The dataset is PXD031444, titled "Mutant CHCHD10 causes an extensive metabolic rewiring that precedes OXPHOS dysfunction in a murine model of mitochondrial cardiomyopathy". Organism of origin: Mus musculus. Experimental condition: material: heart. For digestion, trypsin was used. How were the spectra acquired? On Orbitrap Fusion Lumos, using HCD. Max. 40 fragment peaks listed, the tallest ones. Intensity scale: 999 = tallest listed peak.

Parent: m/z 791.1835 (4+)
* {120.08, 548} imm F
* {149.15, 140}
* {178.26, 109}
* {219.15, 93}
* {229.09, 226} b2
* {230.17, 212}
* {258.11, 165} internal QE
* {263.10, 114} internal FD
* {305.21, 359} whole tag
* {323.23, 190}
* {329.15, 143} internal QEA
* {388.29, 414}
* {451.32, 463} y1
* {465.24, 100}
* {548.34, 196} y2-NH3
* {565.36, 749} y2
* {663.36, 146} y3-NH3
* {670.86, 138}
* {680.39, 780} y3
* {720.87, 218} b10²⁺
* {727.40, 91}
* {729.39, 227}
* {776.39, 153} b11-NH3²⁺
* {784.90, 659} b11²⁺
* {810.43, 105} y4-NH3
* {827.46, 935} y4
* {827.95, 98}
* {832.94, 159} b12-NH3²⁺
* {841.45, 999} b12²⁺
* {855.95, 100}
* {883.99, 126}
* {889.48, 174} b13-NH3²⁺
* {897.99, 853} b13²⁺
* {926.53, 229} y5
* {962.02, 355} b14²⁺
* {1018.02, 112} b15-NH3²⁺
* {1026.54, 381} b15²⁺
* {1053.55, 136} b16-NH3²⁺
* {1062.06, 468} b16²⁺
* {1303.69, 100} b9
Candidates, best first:
1. NNIDK[TMTpro]LEGDHQLIQEALVFDNK[TMTpro] [almost certain]
Elemental formula: C127[13C]14H227N33[15N]4O44
Matched intensity: 83%
Protein match: Alpha-actinin-2 (Actn2, Q9JI91)
Position in protein: 690-711
Order not fixed by the main ion series: I3-D9